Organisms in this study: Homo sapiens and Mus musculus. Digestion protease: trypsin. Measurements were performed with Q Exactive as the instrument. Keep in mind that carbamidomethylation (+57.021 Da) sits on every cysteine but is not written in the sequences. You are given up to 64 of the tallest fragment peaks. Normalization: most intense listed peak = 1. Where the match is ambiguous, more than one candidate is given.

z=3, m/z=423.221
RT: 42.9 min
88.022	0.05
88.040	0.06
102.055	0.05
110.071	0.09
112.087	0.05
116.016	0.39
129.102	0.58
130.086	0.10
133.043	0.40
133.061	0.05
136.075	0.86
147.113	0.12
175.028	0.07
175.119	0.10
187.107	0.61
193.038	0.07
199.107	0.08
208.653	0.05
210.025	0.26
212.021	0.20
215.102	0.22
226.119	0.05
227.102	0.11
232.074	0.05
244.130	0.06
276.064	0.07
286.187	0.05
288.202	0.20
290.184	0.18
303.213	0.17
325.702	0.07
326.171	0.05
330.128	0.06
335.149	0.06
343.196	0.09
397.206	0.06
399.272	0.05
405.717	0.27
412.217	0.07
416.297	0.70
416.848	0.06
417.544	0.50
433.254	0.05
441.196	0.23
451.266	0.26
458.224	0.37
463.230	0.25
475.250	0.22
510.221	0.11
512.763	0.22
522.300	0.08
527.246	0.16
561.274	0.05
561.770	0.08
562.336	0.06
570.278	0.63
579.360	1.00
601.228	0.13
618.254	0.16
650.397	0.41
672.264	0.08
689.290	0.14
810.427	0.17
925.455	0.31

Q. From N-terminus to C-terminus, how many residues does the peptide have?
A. 10 amino acid residues.

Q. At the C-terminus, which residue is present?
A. That is lysine (K).

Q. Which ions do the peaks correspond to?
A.
* 147.113 = y1
* 303.213 = y2
* 416.297 = y3
* 208.653 = y3^2
* 579.360 = y4
* 290.184 = y4^2
* 650.397 = y5
* 325.702 = y5^2
* 810.427 = y6
* 405.717 = y6^2
* 925.455 = y7
* 463.230 = y7^2
* 512.763 = y8^2
* 570.278 = y9^2
* 244.130 = b2
* 343.196 = b3
* 458.224 = b4
* 618.254 = b5
* 689.290 = b6
* 561.274 = b9^2
* 129.102 = y1-H2O
* 130.086 = y1-NH3
* 286.187 = y2-NH3
* 399.272 = y3-NH3
* 562.336 = y4-NH3
* 397.206 = y6-NH3^2
* 561.770 = y9-NH3^2
* 226.119 = b2-H2O
* 227.102 = b2-NH3
* 326.171 = b3-NH3
* 441.196 = b4-NH3
* 601.228 = b5-NH3
* 672.264 = b6-NH3
* 417.544 = p-NH3^3
* 187.107 = int DV-CO
* 215.102 = int DV
* 232.074 = int CA
* 276.064 = int DC
* 330.128 = int DVD
* 433.254 = int YLR
* 88.040 = imm. D
* 112.087 = imm. R-NH3
* 133.043 = imm. C(cam)
* 136.075 = imm. Y

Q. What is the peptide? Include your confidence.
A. KDVDCAYLRK (firm, 99%)

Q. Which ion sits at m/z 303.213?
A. The ion y2 accounts for m/z 303.213: the last 2 residues (RK), charge 1+.

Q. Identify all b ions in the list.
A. b2, b3, b4, b5, b6 and b9.

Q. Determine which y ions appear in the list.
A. y1, y2, y3, y4, y5, y6, y7, y8 and y9.